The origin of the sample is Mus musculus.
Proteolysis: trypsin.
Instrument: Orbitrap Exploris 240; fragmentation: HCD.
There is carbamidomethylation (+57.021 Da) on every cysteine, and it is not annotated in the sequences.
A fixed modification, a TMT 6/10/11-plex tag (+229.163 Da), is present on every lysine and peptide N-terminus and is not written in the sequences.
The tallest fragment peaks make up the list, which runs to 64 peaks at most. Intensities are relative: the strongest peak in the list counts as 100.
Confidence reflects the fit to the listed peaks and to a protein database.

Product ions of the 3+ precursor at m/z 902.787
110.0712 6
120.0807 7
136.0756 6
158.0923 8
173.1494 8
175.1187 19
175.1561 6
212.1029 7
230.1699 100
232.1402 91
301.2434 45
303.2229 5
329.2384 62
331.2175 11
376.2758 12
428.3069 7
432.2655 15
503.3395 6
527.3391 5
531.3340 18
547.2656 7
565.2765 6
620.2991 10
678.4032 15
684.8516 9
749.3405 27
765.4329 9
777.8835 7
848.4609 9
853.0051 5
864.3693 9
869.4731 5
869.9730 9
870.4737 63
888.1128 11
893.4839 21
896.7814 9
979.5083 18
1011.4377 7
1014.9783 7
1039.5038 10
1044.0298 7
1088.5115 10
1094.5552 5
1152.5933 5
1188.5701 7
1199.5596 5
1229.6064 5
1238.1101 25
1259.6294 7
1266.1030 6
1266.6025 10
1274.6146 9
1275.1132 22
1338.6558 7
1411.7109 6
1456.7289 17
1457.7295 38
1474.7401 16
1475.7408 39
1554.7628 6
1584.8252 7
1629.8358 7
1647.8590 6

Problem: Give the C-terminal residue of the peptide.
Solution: Residue: arginine (R).

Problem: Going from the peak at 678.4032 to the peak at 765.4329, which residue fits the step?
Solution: The spacing of 87.0297 matches serine (S), whose residue mass is 87.0320.

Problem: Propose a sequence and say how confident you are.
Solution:
1) TTVFSCNLGEKFDETTADGR	99%

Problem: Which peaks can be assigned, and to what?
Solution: y1 = 175.12, y2 = 232.14, y6 = 620.30, y7 = 749.34, y8 = 864.37, y9 = 1011.44, y10^2+ = 684.85, y12 = 1554.76, y12^2+ = 777.88, y16^2+ = 1014.98, y17^2+ = 1088.51, y19^2+ = 1188.57, b1 = 331.22, b2 = 432.27, b3 = 531.33, b4 = 678.40, b5 = 765.43, b7 = 1039.50, b8 = 1152.59, b10 = 1338.66, b11^2+ = 848.46, b13^2+ = 979.51, b14^2+ = 1044.03, b15^2+ = 1094.56, b18^2+ = 1238.11, y1-NH3 = 158.09, b18-NH3^2+ = 1229.61, a1 = 303.22, a3 = 503.34, prec-H2O^3+ = 896.78, F immonium = 120.08, tag ion = 230.17

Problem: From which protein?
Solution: Fatty acid-binding protein 5 (Fabp5, Q05816), residues 62 to 81.